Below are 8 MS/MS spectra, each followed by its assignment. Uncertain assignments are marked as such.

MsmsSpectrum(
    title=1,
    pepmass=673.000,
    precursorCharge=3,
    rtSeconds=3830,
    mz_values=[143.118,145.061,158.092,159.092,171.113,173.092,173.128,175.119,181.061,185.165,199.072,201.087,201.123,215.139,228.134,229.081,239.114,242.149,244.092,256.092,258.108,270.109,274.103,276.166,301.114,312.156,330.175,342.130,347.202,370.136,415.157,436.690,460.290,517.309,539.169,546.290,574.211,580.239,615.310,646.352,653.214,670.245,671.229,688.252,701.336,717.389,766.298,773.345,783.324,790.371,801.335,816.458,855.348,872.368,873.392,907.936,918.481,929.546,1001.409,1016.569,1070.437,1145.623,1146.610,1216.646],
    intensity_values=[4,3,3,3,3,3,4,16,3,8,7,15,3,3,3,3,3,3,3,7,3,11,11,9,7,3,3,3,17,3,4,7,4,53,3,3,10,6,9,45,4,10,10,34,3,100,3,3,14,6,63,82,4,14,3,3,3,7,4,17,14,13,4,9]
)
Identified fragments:
| m/z | ion |
|---|---|
| 175.119 | y(1) +R |
| 276.166 | y(2) +T |
| 347.202 | y(3) +A |
| 460.290 | y(4) +L |
| 517.309 | y(5) +G |
| 646.352 | y(6) +E |
| 717.389 | y(7) +A |
| 816.458 | y(8) +V |
| 929.546 | y(9) +L |
| 1016.569 | y(10) +S |
| 1145.623 | y(11) +E |
| 1216.646 | y(12) +A |
| 274.103 | b(2) +[+57.0215]-DT |
| 574.211 | b(5) +NGE |
| 688.252 | b(6) +N |
| 801.335 | b(7) +I |
| 872.368 | b(8) +A |
| 1001.409 | b(9) +E |
| 158.092 | y(1)-NH3 |
| 330.175 | y(3)-NH3 |
| 256.092 | b(2)-H2O |
| 370.136 | b(3)-H2O |
| 670.245 | b(6)-H2O |
| 671.229 | b(6)-NH3 |
| 783.324 | b(7)-H2O |
| 855.348 | b(8)-NH3 |
| 1070.437 | b(10)-H2O |
| 145.061 | a(1) |
| 773.345 | a(7) |
| 143.118 | VA-CO internal |
| 171.113 | VA internal |
| 173.092 | AT internal |
| 173.128 | SL-CO internal |
| 201.087 | AE internal |
| 201.123 | SL internal |
| 228.134 | NI internal |
| 242.149 | GLA internal |
| 244.092 | EN internal |
| 258.108 | AEG internal |
| 301.114 | NGE internal |
| 415.157 | NGEN internal |
Match: [+57.0215]-DTNGENIAESLVAEGLATR (confidence 0.35) / D[+57.0215]TNGENIAESLVAEGLATR (confidence 0.35)
Neutral mass: 2015.978 Da

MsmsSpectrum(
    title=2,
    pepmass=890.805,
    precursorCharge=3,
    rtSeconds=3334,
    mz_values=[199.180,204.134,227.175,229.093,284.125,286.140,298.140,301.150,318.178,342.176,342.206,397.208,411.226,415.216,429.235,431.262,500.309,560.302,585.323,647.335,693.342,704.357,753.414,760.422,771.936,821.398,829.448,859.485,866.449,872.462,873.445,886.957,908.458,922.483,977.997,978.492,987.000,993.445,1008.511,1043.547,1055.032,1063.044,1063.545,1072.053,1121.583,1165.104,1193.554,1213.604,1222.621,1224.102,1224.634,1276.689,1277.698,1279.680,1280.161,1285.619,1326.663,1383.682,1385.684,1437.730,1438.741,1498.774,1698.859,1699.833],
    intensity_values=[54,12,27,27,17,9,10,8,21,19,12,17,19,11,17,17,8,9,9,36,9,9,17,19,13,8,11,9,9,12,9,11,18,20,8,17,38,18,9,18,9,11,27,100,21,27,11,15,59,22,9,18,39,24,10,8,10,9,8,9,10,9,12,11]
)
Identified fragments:
| m/z | ion |
|---|---|
| 204.134 | y(2) +GK |
| 318.178 | y(3) +N |
| 431.262 | y(4) +L |
| 560.302 | y(5) +E |
| 647.335 | y(6) +S |
| 760.422 | y(7) +I |
| 859.485 | y(8) +V |
| 771.936 | y(13)++ |
| 829.448 | y(14)++ +D |
| 886.957 | y(15)++ +D |
| 922.483 | y(16)++ +A |
| 987.000 | y(17)++ +E |
| 1043.547 | y(18)++ +I |
| 1072.053 | y(19)++ +G |
| 1121.583 | y(20)++ +V |
| 1165.104 | y(21)++ +S |
| 1222.621 | y(22)++ +D |
| 227.175 | b(2) +IL |
| 342.206 | b(3) +D |
| 429.235 | b(4) +S |
| 585.323 | b(6) +VG |
| 301.150 | y(3)-NH3 |
| 977.997 | y(17)-H2O++ |
| 978.492 | y(17)-NH3++ |
| 1063.044 | y(19)-H2O++ |
| 1063.545 | y(19)-NH3++ |
| 1213.604 | y(22)-H2O++ |
| 411.226 | b(4)-H2O |
| 199.180 | a(2) |
| 415.216 | LDSV internal |
Match: ILDSVGIEADDDRLNK[+57.0215]VISELNGK (confidence 0.50) / ILDSVGIEADDD[+57.0215]RLNKVISELNGK (confidence 0.20)
Neutral mass: 2669.393 Da

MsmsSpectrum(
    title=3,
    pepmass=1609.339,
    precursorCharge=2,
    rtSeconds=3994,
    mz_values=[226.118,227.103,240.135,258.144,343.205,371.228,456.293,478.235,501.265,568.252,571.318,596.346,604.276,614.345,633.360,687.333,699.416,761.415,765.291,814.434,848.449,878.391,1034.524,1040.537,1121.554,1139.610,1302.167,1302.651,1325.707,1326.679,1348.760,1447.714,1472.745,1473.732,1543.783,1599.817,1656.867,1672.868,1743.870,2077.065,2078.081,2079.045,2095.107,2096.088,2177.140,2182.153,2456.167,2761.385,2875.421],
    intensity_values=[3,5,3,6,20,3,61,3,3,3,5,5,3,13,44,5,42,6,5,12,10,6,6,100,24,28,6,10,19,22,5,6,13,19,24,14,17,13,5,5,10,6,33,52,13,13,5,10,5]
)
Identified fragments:
| m/z | ion |
|---|---|
| 343.205 | y(3) +PAR |
| 456.293 | y(4) +I |
| 571.318 | y(5) +D |
| 699.416 | y(6) +K |
| 814.434 | y(7) +D |
| 1040.537 | y(9) +PE |
| 1139.610 | y(10) +V |
| 1325.707 | y(11) +W |
| 1472.745 | y(12) +F |
| 1543.783 | y(13) +A |
| 1656.867 | y(14) +I |
| 2095.107 | y(19) |
| 2182.153 | y(20) +S |
| 258.144 | b(3) +ISG |
| 371.228 | b(4) +I |
| 614.345 | b(6) +KD |
| 761.415 | b(7) +F |
| 848.449 | b(8) +S |
| 1034.524 | b(9) +W |
| 1121.554 | b(10) +S |
| 1672.868 | b(16) |
| 2077.065 | b(19) +AFW |
| 2078.081 | y(19)-NH3 |
| 240.135 | b(3)-H2O |
| 596.346 | b(6)-H2O |
| 1599.817 | p-NH3++ |
| 227.103 | PE internal |
Match: ISGIKDFSWSPGGNIIAFWVPEDKDIPAR at M+2 (confidence 0.99)
Modified residues: none | Calculated monoisotopic mass: 3214.6451 Da | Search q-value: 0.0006 | Neutral mass: 3216.663 Da (M+2 peak) | Order not shown by the fragments: I1-G3, K5-D6, P11-I15, P21-E22, P27-R29

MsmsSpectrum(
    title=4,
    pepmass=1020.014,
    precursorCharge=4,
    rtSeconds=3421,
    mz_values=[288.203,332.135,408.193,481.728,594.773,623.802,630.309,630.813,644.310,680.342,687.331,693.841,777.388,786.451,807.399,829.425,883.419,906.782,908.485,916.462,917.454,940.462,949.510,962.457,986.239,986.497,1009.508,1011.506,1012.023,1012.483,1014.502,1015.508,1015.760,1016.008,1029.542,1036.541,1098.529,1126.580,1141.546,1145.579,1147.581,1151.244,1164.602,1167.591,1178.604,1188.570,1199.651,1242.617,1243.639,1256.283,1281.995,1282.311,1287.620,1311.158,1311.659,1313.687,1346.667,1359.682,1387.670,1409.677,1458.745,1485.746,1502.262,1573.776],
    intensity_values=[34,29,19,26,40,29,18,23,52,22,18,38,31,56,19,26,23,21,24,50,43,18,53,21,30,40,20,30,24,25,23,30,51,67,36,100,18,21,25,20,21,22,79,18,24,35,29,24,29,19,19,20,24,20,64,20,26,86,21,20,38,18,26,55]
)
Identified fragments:
| m/z | ion |
|---|---|
| 288.203 | y(2) +LR |
| 786.451 | y(7) |
| 949.510 | y(8) +Y |
| 1036.541 | y(9) +S |
| 1164.602 | y(10) +Q |
| 1311.659 | y(11) +F |
| 1458.745 | y(12) +F |
| 1573.776 | y(13) +D |
| 1016.008 | y(17)++ |
| 1242.617 | y(21)++ |
| 1311.158 | y(22)++ +H |
| 906.782 | y(23)+++ +P |
| 408.193 | b(7)++ |
| 962.457 | b(8) +F |
| 481.728 | b(8)++ |
| 623.802 | b(11)++ +IGN |
| 1359.682 | b(12) +L |
| 680.342 | b(12)++ |
| 1188.570 | b(21)++ |
| 1014.502 | b(26)+++ |
| 1147.581 | y(10)-NH3 |
| 332.135 | b(3)-H2O |
| 1243.639 | b(22)-H2O++ |
| 1015.508 | p-H2O++++ |
| 1015.760 | p-NH3++++ |
Match: HPDSHQLFIGNLPHEVD[-18.0106]KSELKDFFQSYGNVVELR (confidence 0.25) / HPDSHQLFIGNLPHE[-18.0106]VDKSELKDFFQSYGNVVELR (confidence 0.10)
Neutral mass: 4076.027 Da

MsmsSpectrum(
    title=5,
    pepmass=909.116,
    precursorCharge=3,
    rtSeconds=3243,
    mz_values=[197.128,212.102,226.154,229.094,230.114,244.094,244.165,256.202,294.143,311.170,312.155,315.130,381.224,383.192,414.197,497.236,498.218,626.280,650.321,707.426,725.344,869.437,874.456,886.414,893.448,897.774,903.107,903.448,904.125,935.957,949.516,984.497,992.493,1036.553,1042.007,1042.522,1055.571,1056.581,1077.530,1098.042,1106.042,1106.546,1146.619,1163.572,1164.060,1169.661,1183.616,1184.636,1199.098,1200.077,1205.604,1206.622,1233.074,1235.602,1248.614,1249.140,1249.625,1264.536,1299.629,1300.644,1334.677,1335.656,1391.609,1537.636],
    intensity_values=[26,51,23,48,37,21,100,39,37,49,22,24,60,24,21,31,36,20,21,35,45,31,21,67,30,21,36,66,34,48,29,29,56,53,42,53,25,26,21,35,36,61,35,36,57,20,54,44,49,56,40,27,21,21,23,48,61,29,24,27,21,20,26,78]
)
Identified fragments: nothing assigned
Match: unknown
Neutral mass: 2724.326 Da

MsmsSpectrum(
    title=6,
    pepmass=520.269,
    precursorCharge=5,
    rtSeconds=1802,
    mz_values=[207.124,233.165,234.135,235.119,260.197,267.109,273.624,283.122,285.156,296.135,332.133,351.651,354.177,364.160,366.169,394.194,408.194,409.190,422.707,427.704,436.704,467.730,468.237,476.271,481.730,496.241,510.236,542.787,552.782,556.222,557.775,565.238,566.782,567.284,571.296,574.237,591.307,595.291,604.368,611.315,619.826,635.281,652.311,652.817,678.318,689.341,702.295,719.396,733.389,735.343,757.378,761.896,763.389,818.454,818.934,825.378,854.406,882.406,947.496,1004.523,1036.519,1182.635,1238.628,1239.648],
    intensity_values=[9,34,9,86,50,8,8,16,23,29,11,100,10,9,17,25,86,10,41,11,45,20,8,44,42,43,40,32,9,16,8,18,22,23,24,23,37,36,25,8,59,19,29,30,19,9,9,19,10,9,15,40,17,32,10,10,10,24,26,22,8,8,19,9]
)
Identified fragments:
| m/z | ion |
|---|---|
| 260.197 | y(2) +LK |
| 476.271 | y(4) +SE |
| 604.368 | y(5) +K |
| 719.396 | y(6) +D |
| 818.454 | y(7) +V |
| 947.496 | y(8) +E |
| 571.296 | y(9)++ +H[+57.0215] |
| 1238.628 | y(10) +P |
| 619.826 | y(10)++ |
| 733.389 | y(12)++ +NL |
| 761.896 | y(13)++ +G |
| 235.119 | b(2) +HP |
| 574.237 | b(5) +DSH |
| 702.295 | b(6) +Q |
| 351.651 | b(6)++ |
| 408.194 | b(7)++ +L |
| 481.730 | b(8)++ +F |
| 566.782 | b(10)++ +IG |
| 611.315 | y(10)-NH3++ |
| 332.133 | b(3)-H2O |
| 556.222 | b(5)-H2O |
| 557.775 | b(10)-H2O++ |
| 207.124 | a(2) |
| 285.156 | IGN internal |
| 565.238 | PDSHQ internal |
| 635.281 | PH[+57.0215]EVD internal |
| 678.318 | PDSHQL internal |
| 567.284 | b(10)++ isotope |
Match: HPDSHQLFIGNLPH[+57.0215]EVDKSELK (confidence 0.40) / HPDSHQLFIGNLPHE[+57.0215]VDKSELK (confidence 0.25)
Neutral mass: 2596.309 Da

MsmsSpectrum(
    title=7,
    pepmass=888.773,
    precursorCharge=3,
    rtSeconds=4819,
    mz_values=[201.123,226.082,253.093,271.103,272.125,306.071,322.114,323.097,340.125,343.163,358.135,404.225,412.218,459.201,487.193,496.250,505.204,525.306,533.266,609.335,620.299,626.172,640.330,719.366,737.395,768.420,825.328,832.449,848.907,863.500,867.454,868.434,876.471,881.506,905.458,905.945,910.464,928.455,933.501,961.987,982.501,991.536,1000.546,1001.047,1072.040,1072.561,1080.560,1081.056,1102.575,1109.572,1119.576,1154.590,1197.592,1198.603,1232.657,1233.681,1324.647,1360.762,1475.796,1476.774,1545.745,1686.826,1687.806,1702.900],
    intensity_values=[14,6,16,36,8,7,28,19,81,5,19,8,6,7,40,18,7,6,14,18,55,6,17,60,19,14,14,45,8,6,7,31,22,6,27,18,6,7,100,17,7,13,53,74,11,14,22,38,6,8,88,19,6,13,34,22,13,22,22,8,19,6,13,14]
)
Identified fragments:
| m/z | ion |
|---|---|
| 404.225 | y(3) +QTR |
| 533.266 | y(4) +E |
| 620.299 | y(5) +S |
| 719.366 | y(6) +V |
| 832.449 | y(7) +L |
| 933.501 | y(8) +T |
| 1119.576 | y(9) +W |
| 1232.657 | y(10) +L |
| 1360.762 | y(11) +K |
| 1475.796 | y(12) +D |
| 1702.900 | y(14) +NL |
| 1000.546 | y(17)++ +PTV |
| 1080.560 | y(18)++ +C[+57.0215] |
| 1197.592 | y(20)++ +SF |
| 271.103 | b(2) +[+27.9949]-NQ |
| 358.135 | b(3) +S |
| 505.204 | b(4) +F |
| 1545.745 | b(13) |
| 991.536 | y(17)-H2O++ |
| 1072.040 | y(18)-NH3++ |
| 253.093 | b(2)-H2O |
| 340.125 | b(3)-H2O |
| 487.193 | b(4)-H2O |
| 201.123 | TV internal |
| 343.163 | NLD internal |
| 412.218 | PTVN internal |
| 525.306 | PTVNL internal |
| 640.330 | PTVNLD internal |
| 1001.047 | y(17)++ isotope |
| 1081.056 | y(18)++ isotope |
Match: [+27.9949]-NQSFC[+57.0215]PTVNLDKLWTLVSEQTR (confidence 0.90)
Modified residues: formylation on the N-terminus and carbamidomethylation on C5 | Calculated monoisotopic mass: 2663.3014 Da | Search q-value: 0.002 | Neutral mass: 2663.297 Da | Order not shown by the fragments: N1-Q2, P6-V8, N9-L10, Q20-R22

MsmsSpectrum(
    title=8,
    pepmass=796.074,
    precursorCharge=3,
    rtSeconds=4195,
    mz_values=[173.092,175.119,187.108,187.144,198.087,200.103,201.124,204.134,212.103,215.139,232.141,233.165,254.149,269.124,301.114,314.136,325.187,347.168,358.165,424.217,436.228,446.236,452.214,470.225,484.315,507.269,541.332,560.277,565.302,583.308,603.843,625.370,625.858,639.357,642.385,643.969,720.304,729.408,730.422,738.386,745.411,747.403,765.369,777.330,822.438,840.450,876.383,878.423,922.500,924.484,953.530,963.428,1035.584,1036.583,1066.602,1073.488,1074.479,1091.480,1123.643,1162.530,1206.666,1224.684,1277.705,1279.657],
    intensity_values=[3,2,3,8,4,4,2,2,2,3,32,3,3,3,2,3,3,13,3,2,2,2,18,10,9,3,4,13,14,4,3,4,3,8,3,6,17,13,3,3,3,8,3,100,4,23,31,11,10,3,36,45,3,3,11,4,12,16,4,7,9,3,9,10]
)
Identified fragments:
| m/z | ion |
|---|---|
| 175.119 | y(1) +R |
| 232.141 | y(2) +G |
| 347.168 | y(3) +D |
| 446.236 | y(4) +V |
| 560.277 | y(5) +N |
| 720.304 | y(6) +C[+57.0215] |
| 777.330 | y(7) +G |
| 963.428 | y(9) +SV |
| 1091.480 | y(10) +Q |
| 1162.530 | y(11) +A |
| 470.225 | b(5) |
| 583.308 | b(6) +I |
| 840.450 | b(8) +KE |
| 953.530 | b(9) +I |
| 1066.602 | b(10) +L |
| 1123.643 | b(11) +G |
| 1224.684 | b(12) +T |
| 1073.488 | y(10)-H2O |
| 1074.479 | y(10)-NH3 |
| 765.369 | y(15)-NH3++ |
| 452.214 | b(5)-H2O |
| 565.302 | b(6)-H2O |
| 822.438 | b(8)-H2O |
| 1206.666 | b(12)-H2O |
| 603.843 | b(12)-H2O++ |
| 1277.705 | b(13)-H2O |
| 639.357 | b(13)-H2O++ |
| 747.403 | b(15)-NH3++ |
| 215.139 | a(2) |
| 173.092 | TA internal |
| 187.108 | SV internal |
| 200.103 | AQ internal |
| 201.124 | LS internal |
| 254.149 | GT[-18.0106]I internal |
| 484.315 | IKEI internal |
Match: ELSGT[-18.0106]IKEILGTAQSVGC[+57.0215]NVDGR (confidence 0.40) / E[-18.0106]LSGTIKEILGTAQSVGC[+57.0215]NVDGR (confidence 0.30) / ELS[-18.0106]GTIKEILGTAQSVGC[+57.0215]NVDGR (confidence 0.20)
Neutral mass: 2385.200 Da

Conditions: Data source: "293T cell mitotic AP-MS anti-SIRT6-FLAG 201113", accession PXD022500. In terms of species, the sample is from Homo sapiens. Paclitaxel-arrested 293T cells lysed, anti-FLAG immunoprecipitation, SDS-PAGE, in-gel tryptic digestion; nano-LC C18 120 min gradient, Q Exactive HF-X DDA, ion trap CID MS/MS; Sequest HT/Proteome Discoverer and SAINT scoring. Recorded for this sample: strain: HEK293T; material: cells; treatment: paclitaxel (mitotic arrest); time: mitosis; medium: DMEM with 10% fetal bovine serum; extract: anti-FLAG immunoprecipitation, in-gel digest. Cleaved with trypsin. Precursor fragmentation: HCD.